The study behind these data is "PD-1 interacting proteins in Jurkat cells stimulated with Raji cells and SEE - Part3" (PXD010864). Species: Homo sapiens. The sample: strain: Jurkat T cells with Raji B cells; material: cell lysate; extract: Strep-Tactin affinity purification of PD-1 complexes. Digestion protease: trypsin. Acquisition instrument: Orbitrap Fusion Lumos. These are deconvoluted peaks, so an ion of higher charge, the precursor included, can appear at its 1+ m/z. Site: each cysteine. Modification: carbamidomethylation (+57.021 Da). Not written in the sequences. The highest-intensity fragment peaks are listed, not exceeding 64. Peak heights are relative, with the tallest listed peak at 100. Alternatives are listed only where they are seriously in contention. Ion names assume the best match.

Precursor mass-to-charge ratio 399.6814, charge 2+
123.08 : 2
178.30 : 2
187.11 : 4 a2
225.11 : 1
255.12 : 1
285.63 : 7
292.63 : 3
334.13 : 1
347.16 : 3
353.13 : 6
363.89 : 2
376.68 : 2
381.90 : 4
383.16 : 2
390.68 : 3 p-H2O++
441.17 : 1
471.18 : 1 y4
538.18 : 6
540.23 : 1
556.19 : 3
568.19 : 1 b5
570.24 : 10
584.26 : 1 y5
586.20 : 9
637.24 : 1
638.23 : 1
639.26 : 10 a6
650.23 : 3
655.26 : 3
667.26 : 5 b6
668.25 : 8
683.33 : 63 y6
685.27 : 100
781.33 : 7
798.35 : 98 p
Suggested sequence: DVLDSVL with a calcium ion in place of two protons (+37.947 Da); the site is not settled, probability 90%